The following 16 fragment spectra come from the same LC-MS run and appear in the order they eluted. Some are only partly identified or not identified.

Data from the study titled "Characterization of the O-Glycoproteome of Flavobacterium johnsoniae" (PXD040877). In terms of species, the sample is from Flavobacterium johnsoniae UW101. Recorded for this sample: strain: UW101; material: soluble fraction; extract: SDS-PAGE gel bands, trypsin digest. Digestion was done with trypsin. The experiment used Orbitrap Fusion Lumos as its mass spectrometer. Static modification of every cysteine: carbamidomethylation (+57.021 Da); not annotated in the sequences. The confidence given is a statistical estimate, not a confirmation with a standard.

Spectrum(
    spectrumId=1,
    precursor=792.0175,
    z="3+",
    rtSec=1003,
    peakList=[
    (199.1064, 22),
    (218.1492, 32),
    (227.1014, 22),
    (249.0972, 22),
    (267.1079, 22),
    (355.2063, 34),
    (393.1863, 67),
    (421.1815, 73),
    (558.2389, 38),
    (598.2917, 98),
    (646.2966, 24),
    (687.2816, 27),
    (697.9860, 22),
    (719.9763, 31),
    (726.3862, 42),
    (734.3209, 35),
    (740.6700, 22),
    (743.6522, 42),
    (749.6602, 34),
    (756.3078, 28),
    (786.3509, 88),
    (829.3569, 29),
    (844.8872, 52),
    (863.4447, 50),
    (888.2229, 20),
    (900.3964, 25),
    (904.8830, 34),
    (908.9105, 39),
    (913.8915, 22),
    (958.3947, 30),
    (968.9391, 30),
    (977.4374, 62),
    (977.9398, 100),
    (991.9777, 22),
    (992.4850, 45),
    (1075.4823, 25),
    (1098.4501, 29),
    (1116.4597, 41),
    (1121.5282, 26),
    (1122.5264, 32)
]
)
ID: (+26.02)-EAGHHEAAEASHEEHKGGEHAK 0.90
Calculated mass: 2373.0482 Da
Annotated peaks: {"a2": 199.1064, "y2": 218.1492, "b2": 227.1014, "int. HE-H2O": 249.0972, "int. HE": 267.1079, "y3": 355.2063, "a4": 393.1863, "b4": 421.1815, "b5": 558.2389, "y6": 598.2917, "b6": 687.2816, "y7": 726.3862, "b14++": 756.3078, "parent-NH3+++": 786.3509, "b8": 829.3569, "y8": 863.4447, "y17-NH3++": 900.3964, "y17++": 908.9105, "b9": 958.3947, "y18++": 977.4374, "y18++ isotope": 977.9398, "y9": 992.4850, "b11-H2O": 1098.4501, "b11": 1116.4597, "y10": 1121.5282, "y10 isotope": 1122.5264}

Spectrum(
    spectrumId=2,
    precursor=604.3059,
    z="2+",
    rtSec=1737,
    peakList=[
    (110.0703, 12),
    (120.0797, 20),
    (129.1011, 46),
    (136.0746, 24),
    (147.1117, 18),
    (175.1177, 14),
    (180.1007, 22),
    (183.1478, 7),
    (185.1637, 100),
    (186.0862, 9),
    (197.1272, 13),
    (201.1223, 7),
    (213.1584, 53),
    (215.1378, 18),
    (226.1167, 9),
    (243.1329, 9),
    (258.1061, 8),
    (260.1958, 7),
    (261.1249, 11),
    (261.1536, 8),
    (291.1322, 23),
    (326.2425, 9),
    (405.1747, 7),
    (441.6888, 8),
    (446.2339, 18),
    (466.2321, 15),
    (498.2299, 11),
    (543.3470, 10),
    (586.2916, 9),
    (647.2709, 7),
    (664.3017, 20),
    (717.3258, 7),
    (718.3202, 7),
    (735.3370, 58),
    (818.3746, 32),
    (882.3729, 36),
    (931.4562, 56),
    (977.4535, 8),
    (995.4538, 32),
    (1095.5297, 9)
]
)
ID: IVLM(+15.99)AW(+31.99)GQNK 0.90
Calculated mass: 1206.6067 Da
Annotated peaks: {"y1-H2O": 129.1011, "y1": 147.1117, "a2": 185.1637, "int. GQ": 186.0862, "b2": 213.1584, "int. LM(+15.99)": 261.1249, "y2": 261.1536, "b3": 326.2425, "y7++": 441.6888, "y4": 446.2339, "y8-CH4SO++": 466.2321, "y8++": 498.2299, "y5-NH3": 647.2709, "y5": 664.3017, "y6": 735.3370, "y7-CH4SO": 818.3746, "y7": 882.3729, "y8-CH4SO": 931.4562, "y8": 995.4538}

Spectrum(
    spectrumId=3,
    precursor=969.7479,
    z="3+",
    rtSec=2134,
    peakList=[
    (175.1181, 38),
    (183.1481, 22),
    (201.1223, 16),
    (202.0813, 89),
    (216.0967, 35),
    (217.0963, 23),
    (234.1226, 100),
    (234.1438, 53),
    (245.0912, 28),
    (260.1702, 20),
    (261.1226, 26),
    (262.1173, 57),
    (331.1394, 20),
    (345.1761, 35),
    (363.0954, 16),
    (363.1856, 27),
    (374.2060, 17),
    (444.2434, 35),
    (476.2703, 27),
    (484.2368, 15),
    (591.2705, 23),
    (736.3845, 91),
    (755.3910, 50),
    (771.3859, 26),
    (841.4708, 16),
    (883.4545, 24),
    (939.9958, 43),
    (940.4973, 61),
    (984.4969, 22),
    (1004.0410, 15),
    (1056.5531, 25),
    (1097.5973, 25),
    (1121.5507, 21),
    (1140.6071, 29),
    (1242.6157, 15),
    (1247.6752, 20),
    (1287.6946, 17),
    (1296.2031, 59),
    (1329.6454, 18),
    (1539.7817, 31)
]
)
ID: NFSQCDSLLM(+15.99)GNNCGAHTFPYIESK as its M+1 isotope 0.45 / NFSQCDSLLM(+15.99)GN(+0.98)NCGAHTFPYIESK 0.20 / NFSQCDSLLM(+15.99)GNN(+0.98)CGAHTFPYIESK 0.20 / NFSQ(+0.98)CDSLLM(+15.99)GNNCGAHTFPYIESK 0.05
Annotated peaks (best match): {"a2": 234.1226, "y2": 234.1438, "b2-NH3": 245.0912, "b2": 262.1173, "b3-H2O": 331.1394, "y3-H2O": 345.1761, "int. CDS": 363.0954, "y3": 363.1856, "int. LLM(+15.99)": 374.2060, "y4": 476.2703, "y8-NH3++": 484.2368, "y6": 736.3845, "y7": 883.4545, "y8": 984.4969, "y9": 1121.5507}

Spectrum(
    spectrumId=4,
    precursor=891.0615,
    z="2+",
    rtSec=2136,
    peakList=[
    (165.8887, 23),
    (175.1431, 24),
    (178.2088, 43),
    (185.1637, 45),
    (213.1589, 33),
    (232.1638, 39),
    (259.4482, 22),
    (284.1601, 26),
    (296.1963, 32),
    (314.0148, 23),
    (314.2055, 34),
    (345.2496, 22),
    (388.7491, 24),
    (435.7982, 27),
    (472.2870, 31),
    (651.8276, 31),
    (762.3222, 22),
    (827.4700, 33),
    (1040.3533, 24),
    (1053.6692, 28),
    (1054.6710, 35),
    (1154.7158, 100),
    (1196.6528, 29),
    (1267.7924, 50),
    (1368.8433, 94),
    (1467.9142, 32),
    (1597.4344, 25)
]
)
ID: unassigned

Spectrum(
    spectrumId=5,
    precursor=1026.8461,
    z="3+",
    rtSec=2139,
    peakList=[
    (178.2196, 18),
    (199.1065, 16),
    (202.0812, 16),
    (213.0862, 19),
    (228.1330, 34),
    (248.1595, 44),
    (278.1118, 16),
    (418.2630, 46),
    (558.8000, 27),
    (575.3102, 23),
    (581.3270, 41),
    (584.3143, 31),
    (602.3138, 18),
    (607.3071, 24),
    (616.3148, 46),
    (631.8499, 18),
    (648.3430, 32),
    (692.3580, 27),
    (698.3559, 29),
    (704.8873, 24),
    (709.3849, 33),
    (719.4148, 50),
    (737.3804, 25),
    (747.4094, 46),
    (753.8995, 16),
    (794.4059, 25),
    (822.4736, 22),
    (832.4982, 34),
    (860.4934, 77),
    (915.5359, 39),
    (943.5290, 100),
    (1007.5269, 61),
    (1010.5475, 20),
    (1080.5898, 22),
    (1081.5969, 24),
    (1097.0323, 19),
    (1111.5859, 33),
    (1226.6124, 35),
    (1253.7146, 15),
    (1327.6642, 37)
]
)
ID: RYLTNVLM(+15.99)HSLQNYTN(+0.98)TSTIQYGLTK as its M+2 isotope 0.70 / RYLTNVLM(+15.99)HSLQ(+0.98)NYTNTSTIQYGLTK as its M+2 isotope 0.10 / RYLTNVLM(+15.99)HSLQN(+0.98)YTNTSTIQYGLTK as its M+2 isotope 0.10
Annotated peaks (best match): {"y2": 248.1595, "int. NY": 278.1118, "y4": 418.2630, "y5": 581.3270, "b10-H2O++": 607.3071, "b10++": 616.3148, "b5": 648.3430, "y6-NH3": 692.3580, "y6": 709.3849, "a6": 719.4148, "b6": 747.4094, "y7": 822.4736, "a7": 832.4982, "b7": 860.4934, "b8-CH4SO": 943.5290, "b8": 1007.5269, "y9": 1010.5475, "b9-CH4SO": 1080.5898, "b9-CH4SO isotope": 1081.5969, "y10": 1111.5859, "y11": 1226.6124, "y12": 1327.6642}

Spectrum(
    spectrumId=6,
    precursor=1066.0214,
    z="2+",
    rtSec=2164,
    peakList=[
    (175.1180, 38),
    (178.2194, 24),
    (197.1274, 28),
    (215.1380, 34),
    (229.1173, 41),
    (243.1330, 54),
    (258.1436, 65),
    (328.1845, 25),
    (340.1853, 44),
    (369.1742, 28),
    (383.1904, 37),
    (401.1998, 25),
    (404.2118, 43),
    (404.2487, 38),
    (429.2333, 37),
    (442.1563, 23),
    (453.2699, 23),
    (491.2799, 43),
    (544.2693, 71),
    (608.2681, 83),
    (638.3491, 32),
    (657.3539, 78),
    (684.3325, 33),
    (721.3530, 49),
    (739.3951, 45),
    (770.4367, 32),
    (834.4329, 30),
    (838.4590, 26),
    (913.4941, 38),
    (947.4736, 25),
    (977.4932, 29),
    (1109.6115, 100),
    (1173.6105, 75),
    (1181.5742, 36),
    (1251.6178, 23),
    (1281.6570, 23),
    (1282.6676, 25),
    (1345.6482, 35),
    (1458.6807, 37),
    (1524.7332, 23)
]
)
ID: IETGVANTGDPVE(+14.02)IIGM(+15.99)GAEK 0.40
Annotated peaks: {"a2": 215.1380, "b2": 243.1330, "y2-H2O": 258.1436, "int. PVE(+14.02)": 340.1853, "int. GDPV": 369.1742, "b4-H2O": 383.1904, "b4": 401.1998, "y4": 404.2118, "int. PVE(+14.02)I": 453.2699, "y6-CH4SO": 544.2693, "y6": 608.2681, "y7-CH4SO": 657.3539, "y7": 721.3530, "y8-CH4SO": 770.4367, "y8": 834.4329, "y9-CH4SO": 913.4941, "y9": 977.4932, "y11-CH4SO": 1109.6115, "y11": 1173.6105, "y13-CH4SO": 1281.6570, "y13-CH4SO isotope": 1282.6676, "y13": 1345.6482}

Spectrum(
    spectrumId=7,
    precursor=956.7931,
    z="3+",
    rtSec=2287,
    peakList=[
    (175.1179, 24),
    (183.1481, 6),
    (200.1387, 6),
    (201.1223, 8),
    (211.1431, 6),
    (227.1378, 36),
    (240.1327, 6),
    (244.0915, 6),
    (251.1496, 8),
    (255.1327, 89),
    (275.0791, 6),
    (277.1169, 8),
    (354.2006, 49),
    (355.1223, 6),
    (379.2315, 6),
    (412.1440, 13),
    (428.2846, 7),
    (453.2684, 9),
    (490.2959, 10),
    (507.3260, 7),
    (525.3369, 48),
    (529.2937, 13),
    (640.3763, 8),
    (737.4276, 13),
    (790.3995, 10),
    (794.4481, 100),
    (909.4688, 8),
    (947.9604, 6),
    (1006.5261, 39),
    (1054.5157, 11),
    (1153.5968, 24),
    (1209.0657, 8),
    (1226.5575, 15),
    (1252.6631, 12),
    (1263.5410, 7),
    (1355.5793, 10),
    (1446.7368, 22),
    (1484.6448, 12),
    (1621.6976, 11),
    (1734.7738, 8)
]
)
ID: (+26.02)-VEVVCNVCDAHLGHVFPDGPPPTGLR 0.40
Annotated peaks: {"y1": 175.1179, "a2": 227.1378, "int. HL": 251.1496, "b2": 255.1327, "int. CN": 275.0791, "b3": 354.2006, "b4": 453.2684, "y6": 640.3763, "y7": 737.4276, "y8": 794.4481, "y9": 909.4688, "y10": 1006.5261, "y11": 1153.5968, "y12": 1252.6631, "y14": 1446.7368}

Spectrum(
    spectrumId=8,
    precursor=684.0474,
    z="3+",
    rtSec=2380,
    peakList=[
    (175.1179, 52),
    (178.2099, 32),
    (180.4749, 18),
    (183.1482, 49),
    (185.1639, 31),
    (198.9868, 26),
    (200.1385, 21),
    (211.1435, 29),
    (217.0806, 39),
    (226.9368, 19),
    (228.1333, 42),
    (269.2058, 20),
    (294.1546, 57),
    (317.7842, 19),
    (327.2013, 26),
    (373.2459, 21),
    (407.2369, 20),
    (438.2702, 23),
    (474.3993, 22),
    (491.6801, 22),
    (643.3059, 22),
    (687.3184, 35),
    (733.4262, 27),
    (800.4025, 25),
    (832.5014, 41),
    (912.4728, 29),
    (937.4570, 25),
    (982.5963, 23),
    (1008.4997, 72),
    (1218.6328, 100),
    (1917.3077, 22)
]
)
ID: VGHINLVVPIAHIW(+15.99)YFR 0.70
Annotated peaks: {"y1": 175.1179, "int. PI-CO": 183.1482, "int. IN-CO": 200.1385, "int. PI": 211.1435, "int. IN": 228.1333, "b3": 294.1546, "int. NLV": 327.2013, "b4": 407.2369, "y4": 687.3184, "b7": 733.4262, "y5": 800.4025, "b8": 832.5014, "y6": 937.4570, "y7": 1008.4997, "y9": 1218.6328}

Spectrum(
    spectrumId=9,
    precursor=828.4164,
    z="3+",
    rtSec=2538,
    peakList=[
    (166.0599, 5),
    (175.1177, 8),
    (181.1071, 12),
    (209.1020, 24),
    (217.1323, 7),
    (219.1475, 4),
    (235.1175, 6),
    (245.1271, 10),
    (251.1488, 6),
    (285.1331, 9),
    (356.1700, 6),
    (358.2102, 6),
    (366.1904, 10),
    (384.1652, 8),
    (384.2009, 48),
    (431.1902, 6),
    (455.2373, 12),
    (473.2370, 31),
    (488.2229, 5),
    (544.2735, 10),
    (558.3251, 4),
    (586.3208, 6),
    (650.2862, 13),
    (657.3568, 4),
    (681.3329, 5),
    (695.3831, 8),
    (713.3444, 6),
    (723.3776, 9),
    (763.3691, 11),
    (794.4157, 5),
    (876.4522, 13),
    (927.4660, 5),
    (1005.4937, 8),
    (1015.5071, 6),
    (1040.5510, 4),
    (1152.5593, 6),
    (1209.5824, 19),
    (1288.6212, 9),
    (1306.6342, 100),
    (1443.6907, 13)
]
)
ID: VFHAPFLDIHPGFELLGSW(+15.99)ER 0.70
Annotated peaks: {"y1": 175.1177, "int. HA-CO": 181.1071, "int. HA": 209.1020, "int. PF-CO": 217.1323, "a2": 219.1475, "int. HP": 235.1175, "int. PF": 245.1271, "int. IH": 251.1488, "int. FH": 285.1331, "int. FHA": 356.1700, "int. PFL": 358.2102, "b3-H2O": 366.1904, "b3": 384.2009, "int. PGFE": 431.1902, "b4": 455.2373, "int. PFLD": 473.2370, "y3-H2O": 488.2229, "int. PGFEL": 544.2735, "int. PFLDI": 586.3208, "y5": 650.2862, "int. PGFELL": 657.3568, "y12-H2O++": 713.3444, "int. PFLDIH": 723.3776, "y6": 763.3691, "y7": 876.4522, "b8": 927.4660, "y8": 1005.4937, "b9": 1040.5510, "y9": 1152.5593, "y10": 1209.5824, "y11-H2O": 1288.6212, "y11": 1306.6342, "y12": 1443.6907}

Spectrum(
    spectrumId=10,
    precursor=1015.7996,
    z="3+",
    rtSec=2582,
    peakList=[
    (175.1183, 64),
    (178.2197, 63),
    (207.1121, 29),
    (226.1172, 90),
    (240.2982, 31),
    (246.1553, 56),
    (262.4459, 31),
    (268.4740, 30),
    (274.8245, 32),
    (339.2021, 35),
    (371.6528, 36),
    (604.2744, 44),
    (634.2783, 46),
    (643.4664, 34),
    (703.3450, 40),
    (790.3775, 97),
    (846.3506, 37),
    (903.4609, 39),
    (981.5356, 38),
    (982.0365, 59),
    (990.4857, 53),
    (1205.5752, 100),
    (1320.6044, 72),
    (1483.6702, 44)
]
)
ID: GKDDVYDLM(+15.99)FTIFYN(+0.98)GGTSLSVNSNNR as its M+1 isotope 0.90
Calculated mass: 3043.3869 Da
Annotated peaks: {"y1": 175.1183, "y5": 604.2744, "y6": 703.3450, "y7": 790.3775, "y8": 903.4609, "y9": 990.4857, "y12": 1205.5752, "y13": 1320.6044, "y14": 1483.6702}

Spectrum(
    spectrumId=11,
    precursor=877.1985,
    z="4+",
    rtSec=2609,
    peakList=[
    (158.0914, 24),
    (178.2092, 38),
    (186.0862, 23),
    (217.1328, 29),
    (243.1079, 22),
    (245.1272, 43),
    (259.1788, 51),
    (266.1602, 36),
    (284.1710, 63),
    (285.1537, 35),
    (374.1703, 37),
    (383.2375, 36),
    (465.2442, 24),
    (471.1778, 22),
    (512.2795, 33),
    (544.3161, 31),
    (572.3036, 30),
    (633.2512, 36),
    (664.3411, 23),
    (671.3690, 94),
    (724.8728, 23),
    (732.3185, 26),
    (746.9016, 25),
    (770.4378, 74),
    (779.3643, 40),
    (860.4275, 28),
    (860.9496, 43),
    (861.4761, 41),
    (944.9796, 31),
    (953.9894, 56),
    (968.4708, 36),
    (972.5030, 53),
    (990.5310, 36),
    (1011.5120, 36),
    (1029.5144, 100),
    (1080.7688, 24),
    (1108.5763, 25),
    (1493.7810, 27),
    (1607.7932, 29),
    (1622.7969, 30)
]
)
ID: KLNTDVVN(+0.98)SGPFEVVNALDFNQIEHLVEVHK 0.80 / KLNTDVVNSGPFEVVN(+0.98)ALDFNQIEHLVEVHK 0.05
Annotated peaks (best match): {"int. NA-CO": 158.0914, "int. NA": 186.0862, "int. PF-CO": 217.1328, "int. NQ": 243.1079, "int. PF": 245.1272, "y2-H2O": 266.1602, "y2": 284.1710, "int. VNA": 285.1537, "int. PFE": 374.1703, "y3": 383.2375, "int. VEVH": 465.2442, "y4": 512.2795, "b5": 572.3036, "b6": 671.3690, "y12++": 746.9016, "b7": 770.4378, "y14++": 860.9496, "y16-NH3++": 944.9796, "b9": 972.5030, "y8": 990.5310, "b10-H2O": 1011.5120, "b10": 1029.5144, "y13": 1607.7932}

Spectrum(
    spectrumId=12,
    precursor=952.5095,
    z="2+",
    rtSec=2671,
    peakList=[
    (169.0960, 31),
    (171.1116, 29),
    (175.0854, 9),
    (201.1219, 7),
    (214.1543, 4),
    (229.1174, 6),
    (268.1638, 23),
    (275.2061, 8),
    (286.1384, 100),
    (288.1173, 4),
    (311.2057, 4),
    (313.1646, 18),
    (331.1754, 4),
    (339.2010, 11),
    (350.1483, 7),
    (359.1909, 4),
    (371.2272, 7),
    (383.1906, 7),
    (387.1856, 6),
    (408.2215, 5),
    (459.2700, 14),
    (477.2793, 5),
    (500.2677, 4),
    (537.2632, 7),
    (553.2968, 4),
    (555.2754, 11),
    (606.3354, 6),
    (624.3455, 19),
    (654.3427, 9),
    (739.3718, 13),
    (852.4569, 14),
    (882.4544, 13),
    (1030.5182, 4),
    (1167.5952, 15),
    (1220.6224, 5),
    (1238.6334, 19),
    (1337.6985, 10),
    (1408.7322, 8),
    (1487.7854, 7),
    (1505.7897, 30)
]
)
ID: GLDLPAVASEVLDFW(+15.99)KK 0.90
Calculated mass: 1903.0091 Da
Annotated peaks: {"int. PA": 169.0960, "b2": 171.1116, "int. LD-CO": 201.1219, "int. LD": 229.1174, "int. PAV": 268.1638, "y2": 275.2061, "b3": 286.1384, "int. ASE": 288.1173, "int. W(+15.99)K": 331.1754, "int. PAVA": 339.2010, "int. FW(+15.99)": 350.1483, "int. VASE": 387.1856, "y3-H2O": 459.2700, "y3": 477.2793, "int. PAVASE": 555.2754, "y4-H2O": 606.3354, "y4": 624.3455, "y5": 739.3718, "y6": 852.4569, "y9": 1167.5952, "y10-H2O": 1220.6224, "y10": 1238.6334, "y11": 1337.6985, "y12": 1408.7322, "y13-H2O": 1487.7854, "y13": 1505.7897}

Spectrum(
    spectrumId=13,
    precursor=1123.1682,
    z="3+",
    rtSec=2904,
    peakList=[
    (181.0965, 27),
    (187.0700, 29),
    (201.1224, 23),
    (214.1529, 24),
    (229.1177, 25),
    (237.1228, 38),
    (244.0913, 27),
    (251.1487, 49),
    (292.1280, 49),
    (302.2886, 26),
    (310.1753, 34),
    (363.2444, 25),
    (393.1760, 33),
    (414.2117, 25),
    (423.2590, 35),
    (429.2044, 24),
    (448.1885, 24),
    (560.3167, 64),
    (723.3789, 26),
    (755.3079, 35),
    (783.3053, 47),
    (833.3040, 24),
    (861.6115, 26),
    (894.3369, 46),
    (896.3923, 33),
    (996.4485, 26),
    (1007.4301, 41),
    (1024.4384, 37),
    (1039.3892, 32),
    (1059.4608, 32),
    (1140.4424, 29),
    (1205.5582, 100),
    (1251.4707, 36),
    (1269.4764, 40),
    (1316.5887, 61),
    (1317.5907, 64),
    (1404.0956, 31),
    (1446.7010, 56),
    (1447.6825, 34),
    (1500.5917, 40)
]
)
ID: IN(+0.98)GEGEGM(+15.99)SFTEFTYQLIQGYDFYHLYK 0.85
Calculated mass: 3366.5067 Da
Annotated peaks: {"int. GE": 187.0700, "a2": 201.1224, "b2": 229.1177, "int. GEG": 244.0913, "int. HL": 251.1487, "int. YQ": 292.1280, "y2": 310.1753, "int. TYQ": 393.1760, "int. YHL": 414.2117, "y3": 423.2590, "y4": 560.3167, "y5": 723.3789, "b11": 1140.4424, "y9": 1205.5582, "b12-H2O": 1251.4707, "y10-NH3": 1316.5887, "y10-NH3 isotope": 1317.5907, "y11": 1446.7010}

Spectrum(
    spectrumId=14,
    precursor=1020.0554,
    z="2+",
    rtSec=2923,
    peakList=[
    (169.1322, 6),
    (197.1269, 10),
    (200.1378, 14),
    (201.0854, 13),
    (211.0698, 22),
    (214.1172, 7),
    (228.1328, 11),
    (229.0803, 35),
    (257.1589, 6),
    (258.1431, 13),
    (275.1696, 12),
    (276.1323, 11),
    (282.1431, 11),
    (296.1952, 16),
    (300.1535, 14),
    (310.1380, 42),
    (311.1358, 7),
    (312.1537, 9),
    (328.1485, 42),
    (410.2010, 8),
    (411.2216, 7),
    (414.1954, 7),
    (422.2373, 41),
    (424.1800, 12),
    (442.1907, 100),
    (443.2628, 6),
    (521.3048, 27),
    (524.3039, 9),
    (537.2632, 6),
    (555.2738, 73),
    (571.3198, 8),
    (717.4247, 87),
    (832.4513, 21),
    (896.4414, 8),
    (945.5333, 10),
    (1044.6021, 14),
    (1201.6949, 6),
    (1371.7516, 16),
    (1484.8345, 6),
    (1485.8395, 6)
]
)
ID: (+26.02)-DSVNIIGNGVVIDPVVFQK 0.90
Calculated mass: 2038.1099 Da
Annotated peaks: {"int. PV-CO": 169.1322, "int. PV": 197.1269, "int. NI-CO": 200.1378, "a2": 201.0854, "b2-H2O": 211.0698, "int. VN": 214.1172, "int. NI": 228.1328, "b2": 229.0803, "y2-H2O": 257.1589, "y2-NH3": 258.1431, "y2": 275.1696, "int. FQ": 276.1323, "int. PVV": 296.1952, "a3": 300.1535, "b3-H2O": 310.1380, "int. DPV": 312.1537, "b3": 328.1485, "int. DPVV": 411.2216, "a4": 414.1954, "y3": 422.2373, "b4-H2O": 424.1800, "b4": 442.1907, "int. PVVF": 443.2628, "y4": 521.3048, "b5-H2O": 537.2632, "b5": 555.2738, "int. PVVFQ": 571.3198, "y6": 717.4247, "y7": 832.4513, "b9": 896.4414, "y8": 945.5333, "y9": 1044.6021, "y13": 1371.7516, "y14": 1484.8345, "y14 isotope": 1485.8395}

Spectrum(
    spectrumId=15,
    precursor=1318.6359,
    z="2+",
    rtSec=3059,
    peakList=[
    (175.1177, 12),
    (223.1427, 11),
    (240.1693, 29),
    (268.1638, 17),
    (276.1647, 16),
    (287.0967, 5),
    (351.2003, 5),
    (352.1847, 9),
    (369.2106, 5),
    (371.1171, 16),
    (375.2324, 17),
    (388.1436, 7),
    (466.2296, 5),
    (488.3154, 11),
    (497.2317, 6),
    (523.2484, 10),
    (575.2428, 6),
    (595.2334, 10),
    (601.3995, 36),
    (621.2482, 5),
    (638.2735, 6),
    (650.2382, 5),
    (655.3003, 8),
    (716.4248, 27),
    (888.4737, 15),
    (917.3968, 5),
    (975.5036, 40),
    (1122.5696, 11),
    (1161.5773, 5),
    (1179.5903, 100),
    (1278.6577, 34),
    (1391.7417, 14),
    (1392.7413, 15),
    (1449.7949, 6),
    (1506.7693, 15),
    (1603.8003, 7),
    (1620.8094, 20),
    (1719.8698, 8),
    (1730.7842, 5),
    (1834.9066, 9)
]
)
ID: (+26.02)-QLTNGDFDVNDLVGFSGDDIIVTR 0.85
Calculated mass: 2635.2766 Da
Annotated peaks: {"y1": 175.1177, "a2": 240.1693, "b2": 268.1638, "y2": 276.1647, "int. NGD": 287.0967, "b3-H2O": 351.2003, "b3-NH3": 352.1847, "b3": 369.2106, "y3": 375.2324, "int. TNGD": 388.1436, "b4-NH3": 466.2296, "y4": 488.3154, "b5-NH3": 523.2484, "y5": 601.3995, "b6-NH3": 638.2735, "b6": 655.3003, "y6": 716.4248, "y8": 888.4737, "b8": 917.3968, "y9": 975.5036, "y10": 1122.5696, "y11-H2O": 1161.5773, "y11": 1179.5903, "y12": 1278.6577, "y13": 1391.7417, "y13 isotope": 1392.7413, "y14": 1506.7693, "y15": 1620.8094, "y16": 1719.8698, "b16-H2O": 1730.7842, "y17": 1834.9066}

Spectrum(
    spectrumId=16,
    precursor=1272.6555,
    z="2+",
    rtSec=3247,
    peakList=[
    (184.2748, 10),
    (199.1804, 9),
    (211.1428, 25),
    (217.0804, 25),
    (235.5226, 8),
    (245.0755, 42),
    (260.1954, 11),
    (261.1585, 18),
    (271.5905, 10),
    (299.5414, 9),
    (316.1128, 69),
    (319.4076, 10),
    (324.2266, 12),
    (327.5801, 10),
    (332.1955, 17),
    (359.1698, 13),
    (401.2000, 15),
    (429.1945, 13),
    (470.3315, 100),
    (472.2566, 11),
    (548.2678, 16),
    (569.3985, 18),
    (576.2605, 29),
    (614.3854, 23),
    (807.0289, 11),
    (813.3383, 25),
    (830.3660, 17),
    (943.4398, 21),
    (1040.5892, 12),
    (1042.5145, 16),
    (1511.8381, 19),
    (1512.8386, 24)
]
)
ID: N(+0.98)EAIFLSEQPFNLNDEIVPLIK 0.85
Calculated mass: 2543.3159 Da
Annotated peaks: {"int. PL": 211.1428, "a2": 217.0804, "b2": 245.0755, "y2": 260.1954, "int. IF": 261.1585, "b3": 316.1128, "int. PLI": 324.2266, "int. AIF": 332.1955, "int. PFN": 359.1698, "a4": 401.2000, "b4": 429.1945, "y4": 470.3315, "a5": 548.2678, "y5": 569.3985, "b5": 576.2605, "y9": 1040.5892, "y13": 1511.8381, "y13 isotope": 1512.8386}